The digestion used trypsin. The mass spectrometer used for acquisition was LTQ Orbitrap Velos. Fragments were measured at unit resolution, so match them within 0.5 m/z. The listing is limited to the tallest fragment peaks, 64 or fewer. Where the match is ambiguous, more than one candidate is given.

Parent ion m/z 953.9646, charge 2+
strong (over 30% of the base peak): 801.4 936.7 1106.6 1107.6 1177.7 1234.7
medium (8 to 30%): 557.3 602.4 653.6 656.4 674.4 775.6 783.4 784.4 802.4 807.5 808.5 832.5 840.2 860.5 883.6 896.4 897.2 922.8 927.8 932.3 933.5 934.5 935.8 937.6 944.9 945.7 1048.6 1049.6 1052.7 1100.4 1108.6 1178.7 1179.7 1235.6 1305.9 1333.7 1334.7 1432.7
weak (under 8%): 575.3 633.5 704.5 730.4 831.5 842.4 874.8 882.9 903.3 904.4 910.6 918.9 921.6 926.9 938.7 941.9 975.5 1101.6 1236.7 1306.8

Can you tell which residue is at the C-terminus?
R (arginine).

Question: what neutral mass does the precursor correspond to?
The calculation (m/z − 1.00728) × 2 returns 1905.915 Da.

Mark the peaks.
807.5 y7, 922.8 y8 +D, 1106.6 y10 +PS, 1177.7 y11 +A, 1305.9 y12 +K, 653.6 y12++, 775.6 y14++ +ED, 840.2 y15++ +E, 602.4 b5, 730.4 b6 +K, 801.4 b7 +A, 1100.4 b10 +PSD, 783.4 b7-H2O, 944.9 precursor-H2O++, 802.4 b7 13C, 808.5 y7 13C, 1107.6 y10 13C, 1178.7 y11 13C, 1306.8 y12 13C

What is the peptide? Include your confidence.
DIEEDKAPSDLASTFLR, almost certain

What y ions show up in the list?
y7, y8, y10, y11, y12, y14 and y15.

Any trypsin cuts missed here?
The peptide has 1, after K6.

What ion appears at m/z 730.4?
That peak, m/z 730.4, is b6: the first 6 residues (DIEEDK), charge 1+.

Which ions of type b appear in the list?
b5, b6, b7 and b10.